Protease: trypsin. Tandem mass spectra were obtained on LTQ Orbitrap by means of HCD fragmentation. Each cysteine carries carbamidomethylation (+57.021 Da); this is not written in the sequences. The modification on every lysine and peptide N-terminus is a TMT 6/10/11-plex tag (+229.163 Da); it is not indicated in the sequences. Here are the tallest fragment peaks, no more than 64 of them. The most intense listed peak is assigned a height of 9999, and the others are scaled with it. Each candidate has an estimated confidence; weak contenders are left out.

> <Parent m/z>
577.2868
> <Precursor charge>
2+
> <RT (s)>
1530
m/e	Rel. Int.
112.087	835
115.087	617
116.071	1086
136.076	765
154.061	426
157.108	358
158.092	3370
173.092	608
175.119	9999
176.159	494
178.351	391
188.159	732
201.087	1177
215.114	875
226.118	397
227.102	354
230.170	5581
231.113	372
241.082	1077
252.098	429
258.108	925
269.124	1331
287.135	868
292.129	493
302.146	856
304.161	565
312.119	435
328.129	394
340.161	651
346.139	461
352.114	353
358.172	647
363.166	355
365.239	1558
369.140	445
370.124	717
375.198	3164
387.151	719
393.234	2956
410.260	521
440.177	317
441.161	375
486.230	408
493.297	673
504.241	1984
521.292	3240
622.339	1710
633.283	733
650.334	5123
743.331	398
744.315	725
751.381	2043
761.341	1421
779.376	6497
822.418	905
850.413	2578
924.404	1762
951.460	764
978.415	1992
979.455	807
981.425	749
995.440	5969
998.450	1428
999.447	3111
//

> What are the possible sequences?
YQEEAER (near certain)

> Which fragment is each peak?
175.119: y1, 779.376: b4, 230.170: cleaved tag, 650.334: b3, 158.092: y1-17, 521.292: b2, 375.198: y3, 393.234: b1, 850.413: b5, 751.381: a4, 504.241: y4, 622.339: a3, 365.239: a1, 761.341: y6, 201.087: internal EA, 258.108: internal QE, 822.418: a5, 287.135: y2-17, 112.087: imm. R-17, 979.455: b6, 136.076: imm. Y, 951.460: a6, 633.283: y5, 744.315: y6-17, 387.151: internal QEE, 493.297: a2, 358.172: y3-17, 173.092: internal EA-28, 304.161: y2, 369.140: internal QEE-18, 486.230: y4-18, 743.331: y6-18, 157.108: y1-18

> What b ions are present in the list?
b1, b2, b3, b4, b5 and b6.